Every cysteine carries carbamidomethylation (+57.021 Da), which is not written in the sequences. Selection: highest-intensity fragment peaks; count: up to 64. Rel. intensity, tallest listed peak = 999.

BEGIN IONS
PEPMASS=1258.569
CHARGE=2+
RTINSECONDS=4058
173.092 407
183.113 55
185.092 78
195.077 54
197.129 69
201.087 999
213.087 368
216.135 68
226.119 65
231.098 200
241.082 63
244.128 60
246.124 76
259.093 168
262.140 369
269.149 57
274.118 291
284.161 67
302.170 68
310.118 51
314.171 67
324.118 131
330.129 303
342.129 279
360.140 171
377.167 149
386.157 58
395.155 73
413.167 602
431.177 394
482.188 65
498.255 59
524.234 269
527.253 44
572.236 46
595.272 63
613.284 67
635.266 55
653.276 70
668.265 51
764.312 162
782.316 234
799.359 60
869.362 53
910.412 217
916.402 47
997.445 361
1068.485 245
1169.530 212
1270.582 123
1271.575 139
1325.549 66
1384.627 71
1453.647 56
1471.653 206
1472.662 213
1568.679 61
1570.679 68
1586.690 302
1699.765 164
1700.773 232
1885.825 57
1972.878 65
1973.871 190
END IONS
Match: AEETISWLDSNTTASKEEFDDK - 0.99
Modifications: none
Chemical formula: C107H162N26O44
Explained intensity: 82%
Cleavages seen: 18 of 21
Taxon: Saccharomyces cerevisiae
Measured neutral mass: 2515.123 Da
Order not shown by the fragments: A1-E2, S6-W7, D21-K22
Labelled peaks: 201.09 [b2], 413.17 [b4-H2O], 173.09 [a2], 431.18 [b4], 262.14 [y2], 213.09 [ET-H2O internal], 997.45 [y8], 330.13 [b3], 1586.69 [y14], 274.12 [SW internal], 524.23 [y4], 1068.49 [y9], 782.32 [y6], 1700.77 [y15+i], 910.41 [y7], 1472.66 [y13+i], 1169.53 [y10], 1471.65 [y13], 231.10 [ET internal], 360.14 [y3-NH3], 259.09 [EE internal], 1699.77 [y15], 764.31 [y6-H2O], 377.17 [y3], 1271.58 [y11+i], 1270.58 [y11], 246.12 [SW-CO internal], 1384.63 [y12], 653.28 [y5], 302.17 [TIS internal], 216.14 [SK internal], 284.16 [TIS-H2O internal], 613.28 [b6-H2O], 1972.88 [y17], 241.08 [EE-H2O internal], 1568.68 [y14-H2O], 244.13 [y2-H2O], 799.36 [b7-H2O], 1453.65 [y13-H2O], 635.27 [y5-H2O]

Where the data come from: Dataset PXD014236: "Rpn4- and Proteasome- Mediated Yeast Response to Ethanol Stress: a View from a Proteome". The sample under study is from Saccharomyces cerevisiae. The sample: medium: YPD. The peptides result from digestion with trypsin. The peptides were measured on Q Exactive HF.